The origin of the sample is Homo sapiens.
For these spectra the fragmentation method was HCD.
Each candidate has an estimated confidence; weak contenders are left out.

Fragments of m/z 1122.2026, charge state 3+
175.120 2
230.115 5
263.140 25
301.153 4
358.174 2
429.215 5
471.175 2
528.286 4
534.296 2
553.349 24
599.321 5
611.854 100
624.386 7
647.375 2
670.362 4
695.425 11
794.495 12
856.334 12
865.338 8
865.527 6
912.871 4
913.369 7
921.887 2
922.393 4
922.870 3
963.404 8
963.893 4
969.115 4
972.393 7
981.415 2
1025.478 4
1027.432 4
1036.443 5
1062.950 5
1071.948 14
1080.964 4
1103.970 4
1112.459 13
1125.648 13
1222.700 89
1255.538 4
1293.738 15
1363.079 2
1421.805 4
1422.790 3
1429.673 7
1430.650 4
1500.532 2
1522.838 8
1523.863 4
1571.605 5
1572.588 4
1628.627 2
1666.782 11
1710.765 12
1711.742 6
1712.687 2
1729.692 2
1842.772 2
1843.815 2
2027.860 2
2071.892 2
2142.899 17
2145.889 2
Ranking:
  DPEEGEGGYHGDEGAAGTITQAPPYAVAAPPLAR (0.90)
Modifications: none
Formula: C146H218N40O52
Calculated monoisotopic mass: 3363.5644 Da
Precursor mass error: +6.4 ppm
Explained intensity: 75%
Backbone bonds with an ion: 15 of 33
Protein: Cdc42 effector protein 4 (CDC42EP4, Q9H3Q1)
Residues: 231-264
Annotated peaks:
175.120 2 y(1)
230.115 5 int(TQ)
263.140 25 none
301.153 4 int(TQA)
358.174 2 none
429.215 5 int(APPY)
471.175 2 b(4)
528.286 4 int(PPYAV)
534.296 2 none
553.349 24 y(5)
599.321 5 int(PPYAVA)
611.854 100 y(12) 2+
624.386 7 y(6)
647.375 2 y(13) 2+
670.362 4 none
695.425 11 y(7)
794.495 12 y(8)
856.334 12 b(18)-H2O 2+
865.338 8 b(18) 2+
865.527 6 y(9)
912.871 4 b(19)-H2O 2+
913.369 7 b(19)-H2O 2+ iso1
921.887 2 b(19) 2+
922.393 4 b(19) 2+ iso1
922.870 3 none
963.404 8 b(20)-H2O 2+
963.893 4 none
969.115 4 none
972.393 7 b(20) 2+
981.415 2 none
1025.478 4 none
1027.432 4 b(21)-H2O 2+
1036.443 5 b(21) 2+
1062.950 5 b(22)-H2O 2+
1071.948 14 b(22) 2+
1080.964 4 none
1103.970 4 none
1112.459 13 none
1125.648 13 y(11)
1222.700 89 y(12)
1255.538 4 none
1293.738 15 y(13)
1363.079 2 none
1421.805 4 y(14)
1422.790 3 none
1429.673 7 none
1430.650 4 none
1500.532 2 none
1522.838 8 y(15)
1523.863 4 none
1571.605 5 b(16)
1572.588 4 none
1628.627 2 b(17)
1666.782 11 none
1710.765 12 none
1711.742 6 none
1712.687 2 none
1729.692 2 b(18)
1842.772 2 b(19)
1843.815 2 none
2027.860 2 none
2071.892 2 none
2142.899 17 b(22)
2145.889 2 none